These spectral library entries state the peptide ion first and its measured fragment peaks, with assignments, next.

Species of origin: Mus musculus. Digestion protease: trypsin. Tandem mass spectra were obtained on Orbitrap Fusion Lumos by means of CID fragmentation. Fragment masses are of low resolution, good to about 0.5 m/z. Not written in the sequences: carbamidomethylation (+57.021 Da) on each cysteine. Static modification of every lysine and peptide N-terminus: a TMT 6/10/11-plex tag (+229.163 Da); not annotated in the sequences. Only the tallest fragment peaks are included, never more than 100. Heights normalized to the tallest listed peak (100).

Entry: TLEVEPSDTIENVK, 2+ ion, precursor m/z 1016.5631
331.23; 6 (b1)
376.29; 12 (y1)
444.32; 9 (b2)
475.41; 5 (y2)
545.45; 5 (a3)
573.45; 37 (b3)
574.35; 4 (b3+i)
589.43; 11 (y3)
644.48; 5 (a4)
672.51; 26 (b4)
718.52; 9 (y4)
757.48; 4
773.56; 9 (a5)
801.56; 74 (b5)
802.54; 8 (b5+i)
831.66; 6 (y5)
849.61; 5
883.75; 4
884.74; 4
898.55; 5 (b6)
903.33; 4
913.35; 4
914.42; 6
923.09; 7
932.66; 37 (y6)
933.72; 6 (y6+i)
936.56; 4
937.60; 5
938.79; 5
941.19; 4
942.23; 5
945.42; 4
948.71; 4
952.60; 6
953.58; 4
954.66; 4
959.60; 4
961.54; 5
962.69; 7
966.51; 5
967.77; 6
968.58; 7
969.74; 7
970.64; 10
972.43; 5
974.57; 4
975.54; 4
976.47; 5
979.93; 4
980.92; 7
983.67; 5
984.69; 12
985.71; 8
988.74; 7
989.64; 9
991.23; 5
992.45; 5
993.78; 6
994.75; 11
998.56; 15
999.35; 5
1007.76; 7 (precursor-H2O^2)
1028.31; 4
1047.64; 5 (y7)
1100.64; 32 (b8)
1101.54; 5 (b8+i)
1134.72; 5 (y8)
1153.33; 12
1153.97; 4
1157.55; 6
1183.80; 12 (b9-H2O)
1184.72; 5 (b9-H2O+i)
1186.87; 5
1201.77; 5 (b9)
1213.71; 5 (y9-H2O)
1214.61; 6
1231.79; 100 (y9)
1232.77; 17 (y9+i)
1314.78; 6 (b10)
1325.84; 4
1342.85; 13 (y10-H2O)
1360.81; 31 (y10)
1361.78; 6 (y10+i)
1364.71; 4
1370.00; 4
1370.91; 6
1443.84; 13 (b11)
1459.85; 28 (y11)
1460.84; 6 (y11+i)
1557.83; 7 (b12)
1570.90; 5 (y12-H2O)
1588.91; 11 (y12)
1656.95; 14 (b13)
1701.97; 8 (y13)
1803.00; 4
1874.00; 7
1875.01; 11
1876.05; 4
1877.09; 7
1878.01; 5
How sure: firm, 99%

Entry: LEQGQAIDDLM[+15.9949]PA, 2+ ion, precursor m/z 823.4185
334.17; 4 (y3)
473.23; 2
485.29; 3
491.14; 7
548.71; 2
580.32; 2
600.34; 9 (b3)
606.36; 7
630.35; 5
642.96; 5
656.93; 23
658.12; 2
675.44; 4
677.20; 3
678.21; 2
700.98; 2
705.86; 2
712.49; 3
716.72; 3
721.33; 8
722.39; 2
730.39; 32
731.19; 6
734.33; 3
742.63; 3
746.75; 7
747.58; 3
748.72; 4
751.62; 2
757.89; 4
759.93; 2
763.74; 2
765.90; 2
768.77; 3
769.63; 3
772.93; 3
774.12; 3
775.58; 2
776.35; 2
778.13; 2
779.02; 4
781.10; 7
782.40; 3
784.71; 5
785.45; 5 (b5)
787.40; 5
788.16; 2
789.45; 3
790.61; 6
791.60; 19
792.50; 4
794.44; 4
795.83; 6
796.66; 5
798.62; 3
800.45; 3
801.69; 4
802.78; 4
805.26; 7
806.68; 9
807.56; 4
808.41; 4
809.19; 3
814.65; 3
856.58; 7 (b6)
857.59; 4 (b6+i)
861.34; 3 (y8)
868.25; 2
878.40; 2
894.65; 2
911.61; 2
914.64; 2
920.36; 5
921.04; 2
931.38; 2
932.18; 8
939.66; 5
940.54; 3
952.30; 3
969.60; 18 (b7)
970.54; 3 (b7+i)
972.92; 5
974.98; 2
982.77; 3
1005.42; 3
1006.22; 3
1008.69; 6
1016.11; 3
1048.57; 2
1053.56; 3
1084.55; 6 (b8)
1095.31; 2
1120.13; 11
1174.66; 2 (y11)
1195.62; 4
1199.76; 7 (b9)
1312.79; 16 (b10)
1313.71; 5 (b10+i)
1459.75; 100 (b11)
1460.76; 18 (b11+i)
How sure: firm, 99%

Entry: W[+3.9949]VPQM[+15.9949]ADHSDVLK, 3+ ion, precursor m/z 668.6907
230.16; 1
339.26; 1
376.32; 5 (y1)
377.23; 2
420.28; 2
433.34; 2
455.50; 3
464.42; 5 (y6^2)
489.38; 8 (y2)
490.44; 4
491.39; 1
514.07; 1
519.34; 6 (b2)
520.40; 3 (b2+i)
521.86; 1
533.47; 2
562.11; 1
568.71; 2
576.16; 2
576.98; 1
578.14; 2
588.55; 6 (y3)
589.52; 2 (y3+i)
591.70; 1
594.12; 2
596.42; 1
598.42; 1
604.70; 2
607.75; 4
608.53; 3
611.10; 1
612.56; 2
615.65; 5
616.49; 6 (b3)
619.41; 5
620.31; 2
624.40; 5
625.38; 1
628.27; 3
629.33; 2
631.67; 1
632.40; 2
633.43; 4
634.14; 3
635.81; 3
636.97; 17
638.04; 4
639.59; 15
641.53; 23
642.29; 8
643.19; 1
645.25; 4
646.79; 1
647.77; 100
649.77; 2
651.15; 8 (b9^2)
652.03; 5
653.30; 2
654.35; 8
656.97; 5
659.29; 1
660.12; 5
677.20; 4
678.08; 2
691.59; 2
692.59; 2
700.38; 3
703.58; 7 (y4)
704.36; 2
709.07; 6 (b10^2)
709.89; 2
711.96; 2
721.38; 3
722.37; 1
725.68; 2
726.49; 3 (b4-H2O)
727.60; 5
743.63; 5 (y11^2)
744.67; 3
745.34; 1
749.53; 2
758.58; 6 (b11^2)
770.37; 1
783.20; 2
785.11; 1
786.35; 2
790.57; 9 (y5)
791.56; 4 (y5+i)
792.64; 1
815.22; 6
844.13; 2
892.88; 2
894.07; 2
923.66; 2
924.45; 2
925.35; 1
1014.59; 2
1077.56; 4 (b7)
1078.59; 2 (b7+i)
1163.53; 2
How sure: good, 85%
Runners-up: W[+3.9949]VP[+15.9949]QMADHSDVLK - speculative, 5%